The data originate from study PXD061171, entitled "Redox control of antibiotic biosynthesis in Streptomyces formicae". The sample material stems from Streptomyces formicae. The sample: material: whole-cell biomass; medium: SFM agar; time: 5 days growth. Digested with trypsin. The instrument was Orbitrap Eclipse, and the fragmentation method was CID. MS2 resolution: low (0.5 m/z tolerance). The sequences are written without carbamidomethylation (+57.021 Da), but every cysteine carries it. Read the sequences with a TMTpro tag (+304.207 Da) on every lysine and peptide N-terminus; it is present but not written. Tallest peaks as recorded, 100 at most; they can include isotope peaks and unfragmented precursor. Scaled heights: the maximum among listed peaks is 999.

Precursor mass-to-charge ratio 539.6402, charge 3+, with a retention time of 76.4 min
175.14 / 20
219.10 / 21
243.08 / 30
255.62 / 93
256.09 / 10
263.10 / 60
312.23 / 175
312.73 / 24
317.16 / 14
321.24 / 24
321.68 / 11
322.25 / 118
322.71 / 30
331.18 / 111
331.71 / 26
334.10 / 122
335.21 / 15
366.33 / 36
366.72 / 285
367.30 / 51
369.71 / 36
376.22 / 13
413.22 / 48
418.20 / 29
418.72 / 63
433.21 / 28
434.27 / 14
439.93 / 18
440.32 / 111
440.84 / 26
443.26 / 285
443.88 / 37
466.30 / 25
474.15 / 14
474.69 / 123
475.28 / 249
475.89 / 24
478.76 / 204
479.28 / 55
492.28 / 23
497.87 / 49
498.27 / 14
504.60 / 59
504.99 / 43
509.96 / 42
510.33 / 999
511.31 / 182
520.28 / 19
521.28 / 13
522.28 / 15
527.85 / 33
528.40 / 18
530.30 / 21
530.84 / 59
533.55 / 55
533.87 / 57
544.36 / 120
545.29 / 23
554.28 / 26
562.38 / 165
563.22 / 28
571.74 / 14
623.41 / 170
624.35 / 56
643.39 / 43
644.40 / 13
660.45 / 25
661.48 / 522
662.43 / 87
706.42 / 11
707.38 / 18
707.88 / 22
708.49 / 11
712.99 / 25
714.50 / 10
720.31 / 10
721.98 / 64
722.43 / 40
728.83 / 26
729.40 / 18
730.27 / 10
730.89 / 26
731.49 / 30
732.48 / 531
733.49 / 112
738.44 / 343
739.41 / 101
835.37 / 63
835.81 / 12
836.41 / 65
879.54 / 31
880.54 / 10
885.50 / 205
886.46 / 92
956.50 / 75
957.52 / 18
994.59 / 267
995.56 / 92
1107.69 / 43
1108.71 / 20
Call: GLSVAFDLPTHR
P(correct): 0.99
Theoretical neutral mass: 1615.9007 Da | Precursor error: -1.2 ppm | Bonds covered: 10 of 11 | Neutral mass: 1615.899 Da
Fragment matches: 312.23 -> y2, 413.22 -> y3, 510.33 -> y4, 255.62 -> y4++, 623.41 -> y5, 738.44 -> y6, 369.71 -> y6++, 885.50 -> y7, 443.26 -> y7++, 956.50 -> y8, 478.76 -> y8++, 475.28 -> b2, 562.38 -> b3, 661.48 -> b4, 732.48 -> b5, 879.54 -> b6, 440.32 -> b6++, 994.59 -> b7, 497.87 -> b7++, 1107.69 -> b8, 721.98 -> b11++, 492.28 -> y4-H2O, 544.36 -> b3-H2O, 511.31 -> y4 iso1, 545.29 -> b3-H2O iso1, 563.22 -> b3 iso1, 624.35 -> y5 iso1, 662.43 -> b4 iso1, 733.49 -> b5 iso1, 739.41 -> y6 iso1, 880.54 -> b6 iso1, 886.46 -> y7 iso1, 957.52 -> y8 iso1, 995.56 -> b7 iso1, 1108.71 -> b8 iso1